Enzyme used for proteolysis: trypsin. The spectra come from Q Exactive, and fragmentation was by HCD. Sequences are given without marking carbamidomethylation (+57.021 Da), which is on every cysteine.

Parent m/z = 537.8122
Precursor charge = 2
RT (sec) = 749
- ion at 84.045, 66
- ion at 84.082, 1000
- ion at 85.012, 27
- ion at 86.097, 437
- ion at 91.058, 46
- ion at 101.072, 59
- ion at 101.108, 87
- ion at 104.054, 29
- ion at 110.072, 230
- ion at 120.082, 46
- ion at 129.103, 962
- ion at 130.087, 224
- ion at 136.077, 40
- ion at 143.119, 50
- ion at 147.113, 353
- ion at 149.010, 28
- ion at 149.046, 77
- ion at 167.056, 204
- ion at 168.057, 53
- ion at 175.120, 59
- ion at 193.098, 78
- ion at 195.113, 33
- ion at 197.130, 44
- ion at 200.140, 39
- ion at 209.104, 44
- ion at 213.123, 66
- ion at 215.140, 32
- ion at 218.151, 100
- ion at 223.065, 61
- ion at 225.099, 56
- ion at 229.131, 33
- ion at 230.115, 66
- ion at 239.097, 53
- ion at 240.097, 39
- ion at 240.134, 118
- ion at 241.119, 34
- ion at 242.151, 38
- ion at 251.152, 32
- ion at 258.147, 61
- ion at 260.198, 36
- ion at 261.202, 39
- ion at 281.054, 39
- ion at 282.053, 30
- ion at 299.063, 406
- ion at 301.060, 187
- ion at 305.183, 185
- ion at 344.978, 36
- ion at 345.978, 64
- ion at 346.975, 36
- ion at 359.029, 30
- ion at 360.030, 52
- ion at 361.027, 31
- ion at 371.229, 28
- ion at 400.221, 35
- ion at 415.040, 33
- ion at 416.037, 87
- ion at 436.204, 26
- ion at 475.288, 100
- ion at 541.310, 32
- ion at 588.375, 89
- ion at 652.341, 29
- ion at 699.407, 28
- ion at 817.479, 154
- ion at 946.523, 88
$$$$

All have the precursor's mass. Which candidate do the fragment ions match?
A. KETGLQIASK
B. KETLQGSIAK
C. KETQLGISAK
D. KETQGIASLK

Candidate C. Compare the matched b and y ions: 5 for A, 6 for B, 8 for C and 6 for D.

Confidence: almost certain
Fragment assignments: Imm-E-H2O 84.045 | Imm-K-NH3 84.082 | Imm-L/I 86.097 | Imm-Q 101.072 | a1 101.108 | y1-H2O 129.103 | y1-NH3 130.087 | y1 147.113 | y2-H2O 200.140 | y2 218.151 | b2-H2O 240.134 | b2-NH3 241.119 | b2 258.147 | y3 305.183 | internal-LGIS 371.229 | internal-TQLG 400.221 | y5 475.288 | y6 588.375 | y7-NH3 699.407 | y8 817.479 | y9 946.523